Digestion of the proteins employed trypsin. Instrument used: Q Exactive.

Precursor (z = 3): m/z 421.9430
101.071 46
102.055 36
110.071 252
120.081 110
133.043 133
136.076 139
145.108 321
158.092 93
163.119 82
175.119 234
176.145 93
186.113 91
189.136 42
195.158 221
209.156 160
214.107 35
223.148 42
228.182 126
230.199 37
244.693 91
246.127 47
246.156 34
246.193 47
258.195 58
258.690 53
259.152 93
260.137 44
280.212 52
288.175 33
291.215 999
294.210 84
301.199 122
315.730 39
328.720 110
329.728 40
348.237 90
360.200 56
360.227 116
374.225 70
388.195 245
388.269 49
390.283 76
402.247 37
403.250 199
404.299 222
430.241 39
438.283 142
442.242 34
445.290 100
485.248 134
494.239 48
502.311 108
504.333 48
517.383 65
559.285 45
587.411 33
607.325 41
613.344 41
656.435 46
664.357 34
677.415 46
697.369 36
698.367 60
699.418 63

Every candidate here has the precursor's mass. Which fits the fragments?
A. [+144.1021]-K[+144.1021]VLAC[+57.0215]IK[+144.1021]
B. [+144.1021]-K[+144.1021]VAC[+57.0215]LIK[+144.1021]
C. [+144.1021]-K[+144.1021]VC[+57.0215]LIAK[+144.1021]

Pick B, [+144.1021]-K[+144.1021]VAC[+57.0215]LIK[+144.1021]. Number of matched b and y ions: 4 for A, 9 for B and 3 for C.

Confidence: 0.99
Peak annotations: 291.215 (y(1)), 145.108 (cleaved tag), 404.299 (y(2)), 209.156 (b(1)++), 133.043 (immonium C(cam)), 294.210 (b(3)++), 374.225 (b(4)++), 517.383 (y(3)), 258.690 (b(2)++), 677.415 (y(4)), 587.411 (b(3))